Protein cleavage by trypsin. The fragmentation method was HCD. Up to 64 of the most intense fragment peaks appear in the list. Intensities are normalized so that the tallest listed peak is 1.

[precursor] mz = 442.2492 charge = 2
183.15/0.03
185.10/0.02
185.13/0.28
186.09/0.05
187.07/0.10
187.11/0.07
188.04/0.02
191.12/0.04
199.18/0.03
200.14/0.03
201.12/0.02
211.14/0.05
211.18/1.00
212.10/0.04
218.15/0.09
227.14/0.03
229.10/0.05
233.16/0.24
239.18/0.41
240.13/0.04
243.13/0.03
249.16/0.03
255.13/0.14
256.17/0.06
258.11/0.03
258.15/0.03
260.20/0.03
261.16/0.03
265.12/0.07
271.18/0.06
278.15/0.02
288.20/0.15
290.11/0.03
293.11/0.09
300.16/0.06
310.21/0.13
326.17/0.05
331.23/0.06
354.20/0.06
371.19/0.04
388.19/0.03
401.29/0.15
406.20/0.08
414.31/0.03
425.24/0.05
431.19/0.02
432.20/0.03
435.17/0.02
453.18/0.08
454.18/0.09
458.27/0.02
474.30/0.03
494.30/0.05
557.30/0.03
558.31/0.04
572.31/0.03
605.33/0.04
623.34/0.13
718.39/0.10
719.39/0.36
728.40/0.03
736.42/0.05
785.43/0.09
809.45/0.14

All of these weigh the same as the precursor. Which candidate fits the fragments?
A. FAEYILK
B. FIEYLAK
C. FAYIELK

It is B, FIEYLAK. The matched b and y ions number 2 for A, 6 for B and 2 for C.

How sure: 99%
Marked peaks: {"200.14": "y2-H2O", "201.12": "y2-NH3", "218.15": "y2", "233.16": "a2", "261.16": "b2", "331.23": "y3", "494.30": "y4", "605.33": "y5-H2O", "623.34": "y5", "719.39": "y6-NH3", "736.42": "y6"}